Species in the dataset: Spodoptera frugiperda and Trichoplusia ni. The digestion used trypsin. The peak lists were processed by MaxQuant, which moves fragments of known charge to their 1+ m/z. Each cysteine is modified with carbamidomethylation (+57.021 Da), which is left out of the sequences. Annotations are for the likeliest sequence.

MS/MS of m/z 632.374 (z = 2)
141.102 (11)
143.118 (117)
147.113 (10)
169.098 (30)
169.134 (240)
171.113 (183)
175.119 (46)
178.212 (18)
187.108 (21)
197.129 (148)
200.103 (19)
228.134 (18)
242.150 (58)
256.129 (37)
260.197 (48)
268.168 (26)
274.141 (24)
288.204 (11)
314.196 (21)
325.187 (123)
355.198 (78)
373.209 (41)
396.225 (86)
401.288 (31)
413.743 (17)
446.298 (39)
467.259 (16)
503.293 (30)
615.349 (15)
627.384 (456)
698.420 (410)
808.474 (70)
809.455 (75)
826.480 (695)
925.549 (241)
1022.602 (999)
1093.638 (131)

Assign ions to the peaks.
175.119  y1 +R
288.204  y2 +L
401.288  y3 +L
627.384  y5 +PE
698.420  y6 +A
826.480  y7 +Q
413.743  y7^2
925.549  y8 +V
1022.602  y9 +P
1093.638  y10 +A
171.113  b2 +GL
242.150  b3 +A
808.474  y7-18
809.455  y7-17
503.293  y9-17^2
143.118  a2
141.102  int. AP-28
169.098  int. AP
169.134  int. PV-28
197.129  int. PV
200.103  int. QA
228.134  int. VQ
268.168  int. APV
325.187  int. PVQ
396.225  int. APVQ

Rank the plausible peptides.
1) GLAPVQAPELLR - 0.99

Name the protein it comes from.
MAP kinase-activating death domain protein (SFRICE_004745, A0A2H1W5B8, Spodoptera frugiperda), residues 29 to 40; it is shared, with other genes numbering 2.